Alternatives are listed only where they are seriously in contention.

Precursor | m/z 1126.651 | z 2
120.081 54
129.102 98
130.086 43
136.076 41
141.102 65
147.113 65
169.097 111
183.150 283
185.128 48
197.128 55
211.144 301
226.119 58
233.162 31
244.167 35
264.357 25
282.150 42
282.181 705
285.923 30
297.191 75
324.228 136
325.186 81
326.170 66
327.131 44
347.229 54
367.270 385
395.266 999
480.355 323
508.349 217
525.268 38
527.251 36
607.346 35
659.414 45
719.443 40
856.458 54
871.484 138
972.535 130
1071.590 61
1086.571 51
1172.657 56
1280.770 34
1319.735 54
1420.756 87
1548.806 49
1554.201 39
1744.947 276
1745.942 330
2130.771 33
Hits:
1. LPIAIPAGVTFTVTPDNVVTVK	0.99
Molecular formula: C105H174N24O30 | Theoretical neutral mass: 2251.2828 Da | Intensity explained: 86% | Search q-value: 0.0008 | Measured neutral mass: 2251.287 Da
Ion assignments:
147.113,y1
347.229,y3
659.414,y6
871.484,y8
972.535,y9
1172.657,y11
1420.756,y13
1744.947,y17
211.144,b2
324.228,b3
395.266,b4
508.349,b5
1280.770,b13
129.102,y1-H2O
130.086,y1-NH3
183.150,a2
367.270,a4
480.355,a5
141.102,int PA-CO
169.097,int PA
185.128,int IA
226.119,int PAG
282.181,int PIA
325.186,int PAGV
327.131,int PDN
525.268,int PDNVV
120.081,imm. F
1745.942,y17 isotope

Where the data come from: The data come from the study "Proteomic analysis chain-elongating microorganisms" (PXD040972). Cell pellets lysed by bead beating in TEAB/NaDOC/B-PER, TCA precipitation, reduction, alkylation, trypsin digestion, HLB SPE; nanoLC C18 (EASY-nLC 1200) with Q Exactive Plus Orbitrap, DDA top 10, label-free quantification. Sample conditions: organism: Clostridium kluyveri-dominated enrichment culture; material: cell pellet; medium: mineral medium. Digestion was done with trypsin. Method used for fragmentation: HCD.